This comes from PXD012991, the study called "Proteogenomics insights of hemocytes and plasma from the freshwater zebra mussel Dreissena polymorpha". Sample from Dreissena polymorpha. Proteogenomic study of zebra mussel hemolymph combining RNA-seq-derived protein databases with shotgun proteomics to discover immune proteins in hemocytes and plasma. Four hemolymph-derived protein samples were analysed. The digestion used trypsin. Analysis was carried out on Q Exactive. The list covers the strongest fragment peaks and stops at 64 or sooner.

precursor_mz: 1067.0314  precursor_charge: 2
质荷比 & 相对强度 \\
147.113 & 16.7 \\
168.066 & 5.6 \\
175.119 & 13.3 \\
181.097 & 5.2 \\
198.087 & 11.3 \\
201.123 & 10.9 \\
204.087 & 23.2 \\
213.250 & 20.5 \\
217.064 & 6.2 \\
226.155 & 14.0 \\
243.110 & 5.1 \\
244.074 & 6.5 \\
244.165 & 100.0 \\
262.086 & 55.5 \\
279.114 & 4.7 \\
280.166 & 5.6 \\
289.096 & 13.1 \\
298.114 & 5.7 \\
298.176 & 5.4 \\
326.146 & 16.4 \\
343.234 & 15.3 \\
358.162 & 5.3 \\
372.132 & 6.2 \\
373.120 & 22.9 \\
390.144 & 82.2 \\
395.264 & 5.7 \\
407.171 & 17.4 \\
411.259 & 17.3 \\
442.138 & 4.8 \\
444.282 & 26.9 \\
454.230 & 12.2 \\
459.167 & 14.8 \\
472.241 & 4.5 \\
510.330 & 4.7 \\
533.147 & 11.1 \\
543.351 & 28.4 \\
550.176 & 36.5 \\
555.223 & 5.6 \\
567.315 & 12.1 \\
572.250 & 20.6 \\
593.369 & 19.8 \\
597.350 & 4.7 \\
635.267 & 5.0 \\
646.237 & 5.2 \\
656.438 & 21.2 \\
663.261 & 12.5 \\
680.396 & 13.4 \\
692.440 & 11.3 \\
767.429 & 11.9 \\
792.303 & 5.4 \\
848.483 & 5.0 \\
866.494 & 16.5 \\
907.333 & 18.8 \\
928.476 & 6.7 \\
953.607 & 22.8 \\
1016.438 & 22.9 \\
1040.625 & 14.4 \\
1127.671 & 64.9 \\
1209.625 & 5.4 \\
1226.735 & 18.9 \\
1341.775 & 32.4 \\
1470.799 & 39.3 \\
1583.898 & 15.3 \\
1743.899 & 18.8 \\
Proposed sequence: M[Oxidation]NQC[Carbamidomethyl]IEDVSSPTVIVTVPK, probability 99%
PTMs: oxidation on M1 and carbamidomethylation on C4; Elemental formula: C90H153N23O32S2; Mass error: -0.5 ppm; Bonds covered: 15 of 18; Protein: Serpin domain-containing protein (DPMN_055935, A0A9D4HR26); Protein positions: 251-269
Fragment ions:
ion	m/z
y1	147.11
b2-CH4SO	198.09
int(TV)	201.12
y2-H2O	226.16
int(NQ)	243.11
b2-H2O	244.07
y2	244.17
b2	262.09
int(PTV-H2O)	280.17
int(QC[Carbamidomethyl])	289.10
int(PTV)	298.18
b3-CH4SO	326.15
y3	343.23
int(IED)	358.16
b3-H2O	372.13
b3-NH3	373.12
b3	390.14
int(PTVI)	411.26
y4	444.28
int(PTVIV)	510.33
b4-NH3	533.15
y5	543.35
b4	550.18
a5	635.27
b5-NH3	646.24
y6	656.44
b5	663.26
b6	792.30
b7	907.33
y9	953.61
y10	1040.63
y11	1127.67
y12	1226.74
y13	1341.78
y14	1470.80
y15	1583.90